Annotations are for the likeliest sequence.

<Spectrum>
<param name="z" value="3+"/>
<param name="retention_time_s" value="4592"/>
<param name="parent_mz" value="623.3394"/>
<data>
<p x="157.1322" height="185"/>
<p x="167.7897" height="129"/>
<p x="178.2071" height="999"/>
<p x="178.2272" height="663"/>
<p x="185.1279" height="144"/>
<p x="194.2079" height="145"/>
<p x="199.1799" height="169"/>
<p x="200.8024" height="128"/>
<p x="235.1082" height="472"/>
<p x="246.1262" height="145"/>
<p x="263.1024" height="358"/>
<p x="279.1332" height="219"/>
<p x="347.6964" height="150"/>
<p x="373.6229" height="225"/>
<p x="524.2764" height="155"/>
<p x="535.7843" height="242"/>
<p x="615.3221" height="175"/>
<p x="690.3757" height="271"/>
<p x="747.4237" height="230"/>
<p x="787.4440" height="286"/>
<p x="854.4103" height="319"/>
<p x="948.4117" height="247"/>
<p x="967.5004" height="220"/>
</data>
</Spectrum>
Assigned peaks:
y8: 854.4103
y9 +I: 967.5004
y12 2+ +AK(+114.04)V: 690.3757
b2 +DF: 263.1024
a2: 235.1082
Leading candidate: DFLLAK(+114.04)VINAENAAHK (90%)
Modifications: a diglycine remnant of ubiquitin on K6; Formula: C83H134N24O25; Precursor error: +0.6 ppm; Explained intensity: 26%; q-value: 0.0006

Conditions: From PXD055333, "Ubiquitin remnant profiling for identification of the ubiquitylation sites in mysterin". The material is from Homo sapiens. Enzyme: trypsin. MS instrument: Orbitrap Fusion Lumos | fragmentation: HCD.